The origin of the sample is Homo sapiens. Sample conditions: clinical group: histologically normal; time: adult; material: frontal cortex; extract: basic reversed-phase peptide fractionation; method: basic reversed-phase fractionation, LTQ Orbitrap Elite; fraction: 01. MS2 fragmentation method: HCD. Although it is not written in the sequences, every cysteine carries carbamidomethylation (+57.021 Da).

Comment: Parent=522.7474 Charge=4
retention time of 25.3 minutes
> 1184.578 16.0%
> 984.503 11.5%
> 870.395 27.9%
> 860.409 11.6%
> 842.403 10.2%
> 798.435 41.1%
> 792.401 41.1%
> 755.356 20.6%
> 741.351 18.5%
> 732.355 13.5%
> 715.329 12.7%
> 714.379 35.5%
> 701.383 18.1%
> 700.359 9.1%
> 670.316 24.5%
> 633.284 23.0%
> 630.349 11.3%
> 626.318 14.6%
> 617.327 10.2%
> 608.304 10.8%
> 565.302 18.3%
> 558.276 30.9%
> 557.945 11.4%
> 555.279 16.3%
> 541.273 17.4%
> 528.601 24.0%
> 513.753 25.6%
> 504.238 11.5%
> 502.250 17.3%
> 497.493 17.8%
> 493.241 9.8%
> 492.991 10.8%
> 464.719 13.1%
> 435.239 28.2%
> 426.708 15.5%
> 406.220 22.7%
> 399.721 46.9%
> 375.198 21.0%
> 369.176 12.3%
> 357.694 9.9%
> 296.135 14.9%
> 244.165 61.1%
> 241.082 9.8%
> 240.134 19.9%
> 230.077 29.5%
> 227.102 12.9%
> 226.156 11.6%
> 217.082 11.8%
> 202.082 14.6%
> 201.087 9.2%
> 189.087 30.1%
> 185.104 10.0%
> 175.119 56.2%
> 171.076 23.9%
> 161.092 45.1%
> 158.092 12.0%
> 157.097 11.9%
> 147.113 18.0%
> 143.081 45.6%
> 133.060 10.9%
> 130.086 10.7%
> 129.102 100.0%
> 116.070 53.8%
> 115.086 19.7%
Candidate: STDNSPSSKAEDAPAKEEPK (confidence 0.99)
PTMs: none
Chemical formula: C85H138N24O37
Theoretical neutral mass: 2086.9655 Da
Intensity explained: 43%
Cleavages seen: 12 of 19
Protein: Neuromodulin (GAP43, P17677)
Stretches of unproven order: S1-T2, D3-S5, P6-S7, S8-K9, A10-E11
Peak assignments:
> 1184.578 16.0% (y11)
> 984.503 11.5% (y9)
> 870.395 27.9% (?)
> 860.409 11.6% (?)
> 842.403 10.2% (?)
> 798.435 41.1% (y7)
> 792.401 41.1% (y15(2+))
> 755.356 20.6% (?)
> 741.351 18.5% (?)
> 732.355 13.5% (?)
> 715.329 12.7% (?)
> 714.379 35.5% (?)
> 701.383 18.1% (y6)
> 700.359 9.1% (y13(2+))
> 670.316 24.5% (?)
> 633.284 23.0% (?)
> 630.349 11.3% (y5)
> 626.318 14.6% (?)
> 617.327 10.2% (?)
> 608.304 10.8% (?)
> 565.302 18.3% (?)
> 558.276 30.9% (?)
> 557.945 11.4% (?)
> 555.279 16.3% (internal PAKEE)
> 541.273 17.4% (?)
> 528.601 24.0% (y15(3+))
> 513.753 25.6% (?)
> 504.238 11.5% (?)
> 502.250 17.3% (y4)
> 497.493 17.8% (?)
> 493.241 9.8% (?)
> 492.991 10.8% (?)
> 464.719 13.1% (?)
> 435.239 28.2% (y8(2+))
> 426.708 15.5% (?)
> 406.220 22.7% (?)
> 399.721 46.9% (y7(2+))
> 375.198 21.0% (?)
> 369.176 12.3% (?)
> 357.694 9.9% (?)
> 296.135 14.9% (?)
> 244.165 61.1% (y2)
> 241.082 9.8% (?)
> 240.134 19.9% (internal APA)
> 230.077 29.5% (?)
> 227.102 12.9% (?)
> 226.156 11.6% (y2-H2O)
> 217.082 11.8% (?)
> 202.082 14.6% (?)
> 201.087 9.2% (?)
> 189.087 30.1% (b2)
> 185.104 10.0% (?)
> 175.119 56.2% (?)
> 171.076 23.9% (b2-H2O)
> 161.092 45.1% (a2)
> 158.092 12.0% (?)
> 157.097 11.9% (?)
> 147.113 18.0% (y1)
> 143.081 45.6% (?)
> 133.060 10.9% (?)
> 130.086 10.7% (y1-NH3)
> 129.102 100.0% (y1-H2O)
> 116.070 53.8% (?)
> 115.086 19.7% (?)